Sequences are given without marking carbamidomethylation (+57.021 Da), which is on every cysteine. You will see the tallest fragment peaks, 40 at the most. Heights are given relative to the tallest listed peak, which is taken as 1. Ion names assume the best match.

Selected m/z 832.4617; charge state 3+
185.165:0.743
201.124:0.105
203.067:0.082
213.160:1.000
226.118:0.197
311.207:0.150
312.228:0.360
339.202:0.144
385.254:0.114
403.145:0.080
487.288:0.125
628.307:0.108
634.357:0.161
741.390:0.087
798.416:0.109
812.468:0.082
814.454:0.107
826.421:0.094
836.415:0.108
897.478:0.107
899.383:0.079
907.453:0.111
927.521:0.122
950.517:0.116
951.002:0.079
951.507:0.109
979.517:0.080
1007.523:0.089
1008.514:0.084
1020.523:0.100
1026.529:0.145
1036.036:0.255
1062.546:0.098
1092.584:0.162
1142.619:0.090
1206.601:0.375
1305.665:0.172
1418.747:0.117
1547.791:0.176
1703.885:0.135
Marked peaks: y4+ at 487.288, y5+ at 634.357, y7+ at 836.415, y8+ at 907.453, y9+ at 1020.523, y11+ at 1206.601, y12+ at 1305.665, y13+ at 1418.747, y14+ at 1547.791, y16+ at 1703.885, y18++ at 950.517, y20++ at 1007.523, y21++ at 1036.036, y22++ at 1092.584, b2+ at 213.160, b3+ at 312.228, a2+ at 185.165, int. SD at 203.067
Possible identities:
1. IVVIGGGPVGVELVGELASDFPDKK (prob. 99%)
Formula: C114H187N27O35; Calculated mass: 2494.3683 Da; Cleavages seen: 15 of 24; Neutral mass: 2494.363 Da; Stretches of unproven order: I1-V2, P8-V9, G10-V11, G15-E16, S19-D20, P22-K25

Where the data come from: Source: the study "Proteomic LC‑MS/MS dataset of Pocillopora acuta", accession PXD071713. Sampled organism(s): Pocillopora acuta. Sample conditions: material: whole larvae (pool of 10); time: stage 4 settler. Digestion: trypsin. Fragmentation: HCD; instrument: Q Exactive HF.